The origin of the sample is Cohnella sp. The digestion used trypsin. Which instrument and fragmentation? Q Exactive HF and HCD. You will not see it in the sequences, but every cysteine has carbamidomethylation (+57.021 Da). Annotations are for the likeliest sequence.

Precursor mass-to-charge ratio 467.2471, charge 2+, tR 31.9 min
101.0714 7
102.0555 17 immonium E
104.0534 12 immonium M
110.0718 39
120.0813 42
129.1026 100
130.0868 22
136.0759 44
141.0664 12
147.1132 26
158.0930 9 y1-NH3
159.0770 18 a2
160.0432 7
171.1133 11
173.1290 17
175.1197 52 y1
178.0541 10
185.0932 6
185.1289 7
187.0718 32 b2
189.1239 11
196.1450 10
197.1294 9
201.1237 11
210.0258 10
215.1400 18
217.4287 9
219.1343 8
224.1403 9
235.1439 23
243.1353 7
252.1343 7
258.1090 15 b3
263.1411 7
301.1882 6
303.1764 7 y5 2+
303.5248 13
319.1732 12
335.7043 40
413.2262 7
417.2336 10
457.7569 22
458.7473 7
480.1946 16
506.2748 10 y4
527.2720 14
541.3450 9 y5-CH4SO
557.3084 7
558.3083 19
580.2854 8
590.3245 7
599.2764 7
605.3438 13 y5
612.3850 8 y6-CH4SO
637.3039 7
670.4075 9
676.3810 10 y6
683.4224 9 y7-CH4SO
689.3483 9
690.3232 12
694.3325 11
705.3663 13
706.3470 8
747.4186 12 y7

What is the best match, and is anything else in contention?
#1 GEAAVM(ox)IAR - near certain

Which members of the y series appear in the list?
y1, y4, y5, y6 and y7.

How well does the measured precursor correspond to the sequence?
From the calculated m/z, 467.2448, an error of +5.0 ppm follows.

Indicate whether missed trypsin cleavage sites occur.
Missed cleavages: none.